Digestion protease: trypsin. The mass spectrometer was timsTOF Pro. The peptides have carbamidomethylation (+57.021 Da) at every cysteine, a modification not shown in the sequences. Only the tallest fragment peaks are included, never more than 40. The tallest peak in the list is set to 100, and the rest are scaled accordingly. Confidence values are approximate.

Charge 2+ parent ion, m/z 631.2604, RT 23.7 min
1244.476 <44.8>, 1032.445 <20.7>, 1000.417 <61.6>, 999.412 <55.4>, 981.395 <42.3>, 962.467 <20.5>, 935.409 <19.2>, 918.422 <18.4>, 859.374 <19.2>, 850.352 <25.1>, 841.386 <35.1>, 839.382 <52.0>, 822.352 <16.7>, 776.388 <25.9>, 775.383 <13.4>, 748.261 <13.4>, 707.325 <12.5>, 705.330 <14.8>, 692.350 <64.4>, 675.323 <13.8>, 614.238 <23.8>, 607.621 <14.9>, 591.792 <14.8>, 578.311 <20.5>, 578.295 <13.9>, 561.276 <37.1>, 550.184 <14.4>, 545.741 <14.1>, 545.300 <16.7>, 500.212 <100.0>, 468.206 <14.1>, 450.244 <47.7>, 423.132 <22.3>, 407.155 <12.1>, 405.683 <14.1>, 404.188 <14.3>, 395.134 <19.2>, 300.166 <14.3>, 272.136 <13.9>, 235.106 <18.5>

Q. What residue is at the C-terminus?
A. Arginine, R.

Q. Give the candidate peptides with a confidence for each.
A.
1. DFCM[Oxidation]NQQFR, 99%

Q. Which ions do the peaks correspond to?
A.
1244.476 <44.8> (?), 1032.445 <20.7> (?), 1000.417 <61.6> (y7 13C), 999.412 <55.4> (y7), 981.395 <42.3> (?), 962.467 <20.5> (?), 935.409 <19.2> (y7-CH4SO), 918.422 <18.4> (?), 859.374 <19.2> (?), 850.352 <25.1> (?), 841.386 <35.1> (?), 839.382 <52.0> (y6), 822.352 <16.7> (y6-NH3), 776.388 <25.9> (?), 775.383 <13.4> (y6-CH4SO), 748.261 <13.4> (?), 707.325 <12.5> (?), 705.330 <14.8> (?), 692.350 <64.4> (y5), 675.323 <13.8> (y5-NH3), 614.238 <23.8> (?), 607.621 <14.9> (?), 591.792 <14.8> (?), 578.311 <20.5> (y4), 578.295 <13.9> (?), 561.276 <37.1> (y4-NH3), 550.184 <14.4> (?), 545.741 <14.1> (?), 545.300 <16.7> (?), 500.212 <100.0> (y7^2), 468.206 <14.1> (?), 450.244 <47.7> (y3), 423.132 <22.3> (b3), 407.155 <12.1> (?), 405.683 <14.1> (?), 404.188 <14.3> (?), 395.134 <19.2> (a3), 300.166 <14.3> (?), 272.136 <13.9> (?), 235.106 <18.5> (a2)

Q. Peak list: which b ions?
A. b3.

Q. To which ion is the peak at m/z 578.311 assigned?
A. m/z 578.311 represents y4, namely the last 4 residues (QQFR), charge 1+.

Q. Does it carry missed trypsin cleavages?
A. No.

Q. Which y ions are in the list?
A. y3, y4, y5, y6 and y7.